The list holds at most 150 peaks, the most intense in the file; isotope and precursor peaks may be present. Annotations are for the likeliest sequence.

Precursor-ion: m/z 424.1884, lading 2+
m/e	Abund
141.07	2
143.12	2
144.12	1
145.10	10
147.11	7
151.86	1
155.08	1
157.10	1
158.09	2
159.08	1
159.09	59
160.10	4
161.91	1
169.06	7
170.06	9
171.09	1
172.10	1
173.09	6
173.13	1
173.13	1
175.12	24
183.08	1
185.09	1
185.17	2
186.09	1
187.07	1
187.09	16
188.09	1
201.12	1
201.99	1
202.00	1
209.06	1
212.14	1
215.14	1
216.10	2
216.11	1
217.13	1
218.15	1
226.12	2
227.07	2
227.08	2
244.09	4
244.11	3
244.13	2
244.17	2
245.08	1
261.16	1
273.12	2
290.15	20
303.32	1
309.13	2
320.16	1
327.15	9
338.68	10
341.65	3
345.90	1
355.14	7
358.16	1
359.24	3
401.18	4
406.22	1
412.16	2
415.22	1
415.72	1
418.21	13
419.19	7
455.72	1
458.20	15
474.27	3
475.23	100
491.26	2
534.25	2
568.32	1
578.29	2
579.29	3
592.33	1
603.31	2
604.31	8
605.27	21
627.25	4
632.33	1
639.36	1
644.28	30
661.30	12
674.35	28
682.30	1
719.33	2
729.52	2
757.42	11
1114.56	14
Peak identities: 175.12 y1, 290.15 y2, 418.21 y3, 475.23 y4, 661.30 y5, 187.07 b2, 158.09 y1-NH3, 273.12 y2-NH3, 401.18 y3-NH3, 458.20 y4-NH3, 644.28 y5-NH3, 169.06 b2-H2O, 355.14 b3-H2O, 412.16 b4-H2O, 159.08 a2, 186.09 int. GQ, 216.10 int. QD-CO, 216.11 int. GW-CO, 244.09 int. QD, 244.11 int. GW, 159.09 immonium W, 160.10 immonium W 13C
Putative peptide: EGWGQDR - 99%
PTMs: none
Precursor mass error: +0.3 ppm
Matched intensity: 57%
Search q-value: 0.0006
Protein: Microtubule-associated protein tau (Mapt, P10637)
Location: 179-185
Taxon: Mus musculus
Precursor neutral mass: 846.362 Da
Order not shown by the fragments: E1-G2

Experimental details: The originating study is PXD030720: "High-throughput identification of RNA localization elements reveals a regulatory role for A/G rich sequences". The sample was prepared from Mus musculus. Recorded for this sample: material: RNA pull-down eluate from differentiated neuronal cell lysate; extract: desthiobiotinylated RNA affinity purification. Digestion protease: trypsin. What were the spectra measured on? Q Exactive HF. These are deconvoluted peaks, so an ion of higher charge, the precursor included, can appear at its 1+ m/z.